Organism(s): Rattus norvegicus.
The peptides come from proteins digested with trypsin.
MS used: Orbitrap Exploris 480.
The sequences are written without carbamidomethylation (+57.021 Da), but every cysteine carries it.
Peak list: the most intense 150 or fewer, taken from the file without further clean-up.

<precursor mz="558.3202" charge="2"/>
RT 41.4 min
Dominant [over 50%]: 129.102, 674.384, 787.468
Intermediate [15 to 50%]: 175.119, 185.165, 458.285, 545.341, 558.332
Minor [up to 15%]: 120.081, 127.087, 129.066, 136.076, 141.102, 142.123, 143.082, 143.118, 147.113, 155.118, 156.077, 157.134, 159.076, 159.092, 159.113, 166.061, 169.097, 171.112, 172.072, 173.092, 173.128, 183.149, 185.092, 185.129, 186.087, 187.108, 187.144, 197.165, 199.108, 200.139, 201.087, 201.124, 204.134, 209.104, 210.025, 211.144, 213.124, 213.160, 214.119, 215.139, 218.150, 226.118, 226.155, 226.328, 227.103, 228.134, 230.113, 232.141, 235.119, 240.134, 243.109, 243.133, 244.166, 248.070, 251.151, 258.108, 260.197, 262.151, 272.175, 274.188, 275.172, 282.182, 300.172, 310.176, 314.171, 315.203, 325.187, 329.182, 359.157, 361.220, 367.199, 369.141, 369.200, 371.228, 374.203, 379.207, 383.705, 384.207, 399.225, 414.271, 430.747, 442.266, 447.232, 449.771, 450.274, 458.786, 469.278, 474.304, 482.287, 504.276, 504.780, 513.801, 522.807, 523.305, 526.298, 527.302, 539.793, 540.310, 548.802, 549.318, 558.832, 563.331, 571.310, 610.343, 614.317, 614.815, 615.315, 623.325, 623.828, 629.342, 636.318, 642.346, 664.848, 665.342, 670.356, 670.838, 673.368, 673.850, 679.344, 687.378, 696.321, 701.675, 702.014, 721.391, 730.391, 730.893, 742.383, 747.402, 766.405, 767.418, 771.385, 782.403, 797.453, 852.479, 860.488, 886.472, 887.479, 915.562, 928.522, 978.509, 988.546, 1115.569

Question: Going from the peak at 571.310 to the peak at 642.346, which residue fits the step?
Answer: Gap: 71.036 | Match: alanine (A) | Residue mass: 71.037

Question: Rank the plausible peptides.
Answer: AEKLEALSVR (high)

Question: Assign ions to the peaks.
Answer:
y1 175.119
y2 274.188
y3 361.220
y4 474.304
y5 545.341
y6 674.384
y7 787.468
y8 915.562
y8++ 458.285
y9++ 522.807
b2 201.087
b3 329.182
b4 442.266
b5 571.310
b6 642.346
y8-NH3++ 449.771
y9-H2O++ 513.801
a2 173.092
a4 414.271
p-H2O++ 549.318
int LEA 314.171
int EKL 371.228
y8-NH3++ isotope 450.274
y8++ isotope 458.786
y9++ isotope 523.305